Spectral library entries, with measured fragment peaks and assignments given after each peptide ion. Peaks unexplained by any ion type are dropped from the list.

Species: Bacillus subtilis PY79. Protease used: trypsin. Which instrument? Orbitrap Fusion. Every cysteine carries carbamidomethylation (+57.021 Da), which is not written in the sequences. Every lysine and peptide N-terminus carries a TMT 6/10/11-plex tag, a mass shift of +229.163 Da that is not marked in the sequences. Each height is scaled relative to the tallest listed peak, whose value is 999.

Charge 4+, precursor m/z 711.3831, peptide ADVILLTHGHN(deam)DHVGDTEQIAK
<pre>
447.315; 999 <y2>
230.171; 856 <cleaved tag>
628.390; 705 <b4>
376.277; 695 <y1>
741.474; 694 <b5>
1516.801; 540 <b12>
1625.866; 476 <a13>
1653.862; 468 <b13>
560.399; 407 <y3>
515.305; 390 <b3>
110.072; 384 <imm. H>
854.558; 352 <b6>
1924.977; 346 <b16>
416.236; 274 <b2>
1401.763; 249 <b11>
688.458; 209 <y4>
937.595; 206 <b7-H2O>
955.606; 187 <b7>
1149.683; 178 <b9>
1090.598; 137 <y8>
1498.794; 129 <b12-H2O>
368.121; 84 <HN(deam)D internal>
817.502; 79 <y5>
1189.663; 78 <y9>
918.549; 77 <y6>
1635.848; 73 <b13-H2O>
487.310; 63 <a3>
101.071; 50 <imm. Q>
1752.929; 48 <b14>
600.394; 47 <a4>
</pre>
Estimated probability: 98%